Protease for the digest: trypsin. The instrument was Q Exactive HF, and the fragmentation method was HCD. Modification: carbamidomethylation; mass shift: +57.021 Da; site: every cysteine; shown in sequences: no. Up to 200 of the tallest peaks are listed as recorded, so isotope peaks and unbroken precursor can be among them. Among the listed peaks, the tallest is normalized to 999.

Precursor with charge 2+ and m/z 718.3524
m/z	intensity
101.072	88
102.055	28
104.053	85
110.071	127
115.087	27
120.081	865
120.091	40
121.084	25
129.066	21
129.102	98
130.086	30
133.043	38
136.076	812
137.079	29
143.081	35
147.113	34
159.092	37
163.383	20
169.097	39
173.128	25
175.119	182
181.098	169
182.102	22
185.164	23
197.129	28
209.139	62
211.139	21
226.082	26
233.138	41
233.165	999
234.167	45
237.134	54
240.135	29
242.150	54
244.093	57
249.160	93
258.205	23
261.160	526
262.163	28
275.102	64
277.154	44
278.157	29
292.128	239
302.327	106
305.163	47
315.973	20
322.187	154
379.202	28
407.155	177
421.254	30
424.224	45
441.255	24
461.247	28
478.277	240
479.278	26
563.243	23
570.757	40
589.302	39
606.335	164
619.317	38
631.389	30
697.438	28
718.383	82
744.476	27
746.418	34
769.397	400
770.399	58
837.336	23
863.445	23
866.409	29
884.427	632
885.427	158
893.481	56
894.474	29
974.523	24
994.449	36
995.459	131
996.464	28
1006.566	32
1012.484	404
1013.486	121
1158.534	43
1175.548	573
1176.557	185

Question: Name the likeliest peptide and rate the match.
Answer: FLYQDYQGVFR
Est. probability: 99%

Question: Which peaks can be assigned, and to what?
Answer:
101.072: imm. Q
120.081: imm. F
121.084: imm. F 13C
136.076: imm. Y
137.079: imm. Y 13C
175.119: y1
233.165: a2
234.167: a2 13C
244.093: int. QD
249.160: int. LY-CO
261.160: b2
262.163: b2 13C
277.154: int. LY
292.128: int. YQ
305.163: y2-NH3
322.187: y2
407.155: int. YQD
421.254: y3
424.224: b3
461.247: y4-NH3
478.277: y4
479.278: y4 13C
606.335: y5
769.397: y6
770.399: y6 13C
866.409: y7-H2O
884.427: y7
885.427: y7 13C
995.459: y8-NH3
996.464: y8-NH3 13C
1012.484: y8
1013.486: y8 13C
1175.548: y9
1176.557: y9 13C